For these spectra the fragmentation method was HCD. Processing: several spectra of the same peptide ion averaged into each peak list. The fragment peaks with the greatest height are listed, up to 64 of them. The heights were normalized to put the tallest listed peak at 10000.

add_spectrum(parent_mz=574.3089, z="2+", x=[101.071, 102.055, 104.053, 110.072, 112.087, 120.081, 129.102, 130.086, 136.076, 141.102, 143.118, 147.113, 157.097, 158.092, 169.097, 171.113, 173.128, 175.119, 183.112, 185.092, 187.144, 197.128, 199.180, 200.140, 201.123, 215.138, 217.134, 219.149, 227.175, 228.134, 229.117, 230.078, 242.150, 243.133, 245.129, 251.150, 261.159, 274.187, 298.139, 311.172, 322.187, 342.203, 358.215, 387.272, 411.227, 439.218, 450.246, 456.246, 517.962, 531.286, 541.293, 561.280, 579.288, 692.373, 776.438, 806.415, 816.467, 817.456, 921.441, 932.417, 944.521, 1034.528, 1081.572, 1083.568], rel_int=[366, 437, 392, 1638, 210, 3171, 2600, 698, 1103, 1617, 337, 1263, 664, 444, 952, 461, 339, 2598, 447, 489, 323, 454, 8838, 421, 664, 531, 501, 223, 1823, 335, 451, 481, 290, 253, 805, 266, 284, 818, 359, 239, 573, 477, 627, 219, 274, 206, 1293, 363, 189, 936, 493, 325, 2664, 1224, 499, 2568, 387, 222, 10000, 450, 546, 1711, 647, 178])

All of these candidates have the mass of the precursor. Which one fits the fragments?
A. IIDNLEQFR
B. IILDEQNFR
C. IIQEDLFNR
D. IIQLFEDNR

A: IIDNLEQFR.

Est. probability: 0.99
Annotation:
m/z 175.119: y1+
m/z 322.187: y2+
m/z 450.246: y3+
m/z 579.288: y4+
m/z 692.373: y5+
m/z 806.415: y6+
m/z 921.441: y7+
m/z 1034.528: y8+
m/z 227.175: b2+
m/z 342.203: b3+
m/z 456.246: b4+
m/z 158.092: y1-NH3+
m/z 561.280: y4-H2O+
m/z 439.218: b4-NH3+
m/z 199.180: a2+
m/z 200.140: NL-CO internal
m/z 201.123: ID-CO internal
m/z 215.138: LE-CO internal
m/z 228.134: NL internal
m/z 229.117: ID internal
m/z 230.078: DN internal
m/z 243.133: LE internal
m/z 101.071: immonium Q
m/z 102.055: immonium E
m/z 112.087: immonium R-NH3
m/z 120.081: immonium F